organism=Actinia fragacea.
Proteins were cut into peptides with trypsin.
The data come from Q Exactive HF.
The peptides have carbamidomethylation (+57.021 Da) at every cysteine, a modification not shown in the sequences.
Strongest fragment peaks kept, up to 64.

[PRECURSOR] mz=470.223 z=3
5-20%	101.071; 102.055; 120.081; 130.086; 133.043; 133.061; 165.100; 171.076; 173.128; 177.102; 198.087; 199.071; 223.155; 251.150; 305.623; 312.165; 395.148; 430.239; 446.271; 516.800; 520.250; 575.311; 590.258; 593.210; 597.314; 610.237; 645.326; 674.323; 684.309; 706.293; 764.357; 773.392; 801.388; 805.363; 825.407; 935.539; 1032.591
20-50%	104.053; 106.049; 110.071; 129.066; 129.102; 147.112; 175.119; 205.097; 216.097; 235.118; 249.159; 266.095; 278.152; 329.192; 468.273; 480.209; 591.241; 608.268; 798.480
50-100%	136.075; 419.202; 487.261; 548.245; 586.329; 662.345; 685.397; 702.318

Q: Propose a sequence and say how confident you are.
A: RFDEPGVQSDMK
Posterior probability: 99%

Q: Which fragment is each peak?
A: imm Q = 101.071 | imm E = 102.055 | imm M = 104.053 | imm F = 120.081 | y1-H2O = 129.102 | y1-NH3 = 130.086 | y1 = 147.112 | y2 = 278.152 | b3 = 419.202 | y4 = 480.209 | a4 = 520.250 | b4 = 548.245 | y5-H2O = 590.258 | y5-NH3 = 591.241 | y5 = 608.268 | a6 = 674.323 | b6-H2O = 684.309 | b6 = 702.318 | y7 = 764.357 | a7 = 773.392 | b7 = 801.388
Probable second peptide in the scan: TNCPHIVVGTPGR, charge 3, m/z 469.91; its peaks: y1 = 175.119 | b2 = 216.097 | y3 = 329.192 | y4 = 430.239 | y5 = 487.261 | y6 = 586.329 | b5 = 610.237 | y7 = 685.397 | y8 = 798.480 | y9 = 935.539 | y10 = 1032.591